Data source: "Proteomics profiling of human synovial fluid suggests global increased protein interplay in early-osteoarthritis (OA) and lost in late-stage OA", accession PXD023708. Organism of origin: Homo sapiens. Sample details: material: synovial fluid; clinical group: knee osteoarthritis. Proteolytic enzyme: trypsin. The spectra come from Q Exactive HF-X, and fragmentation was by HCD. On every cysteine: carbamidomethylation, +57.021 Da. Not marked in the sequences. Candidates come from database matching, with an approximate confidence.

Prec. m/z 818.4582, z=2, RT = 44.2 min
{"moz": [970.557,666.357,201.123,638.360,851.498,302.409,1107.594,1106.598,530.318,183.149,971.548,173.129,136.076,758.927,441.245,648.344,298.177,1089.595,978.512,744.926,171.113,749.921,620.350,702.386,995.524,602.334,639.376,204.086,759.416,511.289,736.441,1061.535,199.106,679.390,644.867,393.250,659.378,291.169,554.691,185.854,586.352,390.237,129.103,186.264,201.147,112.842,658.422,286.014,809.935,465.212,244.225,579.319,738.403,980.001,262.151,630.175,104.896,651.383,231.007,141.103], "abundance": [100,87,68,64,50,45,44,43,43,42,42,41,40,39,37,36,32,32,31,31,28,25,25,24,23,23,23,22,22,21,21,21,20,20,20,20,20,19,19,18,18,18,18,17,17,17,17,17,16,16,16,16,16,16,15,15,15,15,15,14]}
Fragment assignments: 530.318 -> y5, 970.557 -> y9, 201.123 -> b2 +LS, 666.357 -> b6, 1106.598 -> b10, 702.386 -> b13 2+ +PLS, 758.927 -> b14 2+ +I, 511.289 -> b5-H2O, 648.344 -> b6-H2O, 749.921 -> b14-H2O 2+, 173.129 -> a2, 638.360 -> a6, 298.177 -> int(PLS), 441.245 -> int(PSQK), 651.383 -> int(PSQKPL), 1107.594 -> b10 13C
Suggested sequence: LSINTHPSQKPLSIT (confidence 99%)
Molecular formula: C72H122N20O23 | Monoisotopic mass: 1634.8992 Da | Explained intensity: 42% | Backbone bonds with an ion: 5 of 14 | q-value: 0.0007 | Species: Homo sapiens | Peptide ends: one end was not made by the enzyme | Order taken from the database: L1-S2, I3-H6, P7-K10, P11-S13